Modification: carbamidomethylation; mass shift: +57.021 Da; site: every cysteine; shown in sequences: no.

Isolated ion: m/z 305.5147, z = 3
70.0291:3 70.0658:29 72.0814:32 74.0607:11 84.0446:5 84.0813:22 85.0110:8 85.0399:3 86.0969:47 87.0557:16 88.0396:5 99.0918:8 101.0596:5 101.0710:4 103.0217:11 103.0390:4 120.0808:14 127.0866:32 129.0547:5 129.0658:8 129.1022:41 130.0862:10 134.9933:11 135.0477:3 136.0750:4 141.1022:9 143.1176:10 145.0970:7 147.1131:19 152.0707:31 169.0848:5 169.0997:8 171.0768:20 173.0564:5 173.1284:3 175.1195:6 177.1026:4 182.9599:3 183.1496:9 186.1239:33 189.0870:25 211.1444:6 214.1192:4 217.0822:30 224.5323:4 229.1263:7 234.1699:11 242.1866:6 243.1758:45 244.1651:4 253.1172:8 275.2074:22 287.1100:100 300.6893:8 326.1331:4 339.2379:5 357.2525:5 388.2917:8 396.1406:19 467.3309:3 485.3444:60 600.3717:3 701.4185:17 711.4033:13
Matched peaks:
- 485.3444: y(4)
- 86.0969: immonium L/I
- 243.1758: y(4)++
- 129.1022: y(1)-H2O
- 186.1239: a(2)
- 72.0814: immonium V
- 70.0658: immonium P
- 275.2074: y(2)
- 84.0813: immonium K-NH3
- 147.1131: y(1)
- 701.4185: y(6)
- 87.0557: a(1)
- 74.0607: y(1)++
- 130.0862: y(1)-NH3
- 388.2917: y(3)
- 300.6893: y(5)++
- 339.2379: internal PIK
- 88.0396: immonium D
- 214.1192: b(2)
- 600.3717: y(5)
- 467.3309: y(4)-H2O
Likeliest peptide: NVTDPIKK (99%)
Mods: none | Molecular formula: C40H71N11O13 | Theoretical neutral mass: 913.5233 Da | Share of listed intensity explained: 47% | Backbone bonds with an ion: 6 of 7 | Organism: Saccharomyces cerevisiae | Stretches of unproven order: N1-V2

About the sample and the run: The study's record names Chlamydomonas reinhardtii and Saccharomyces cerevisiae. Experimental condition: material: cell lysate; medium: full medium with 2% glucose; extract: GFP-Trap co-immunoprecipitation, on-bead tryptic digest. The enzyme used for digestion was trypsin. The data come from Q Exactive HF. These are deconvoluted peaks, so an ion of higher charge, the precursor included, can appear at its 1+ m/z.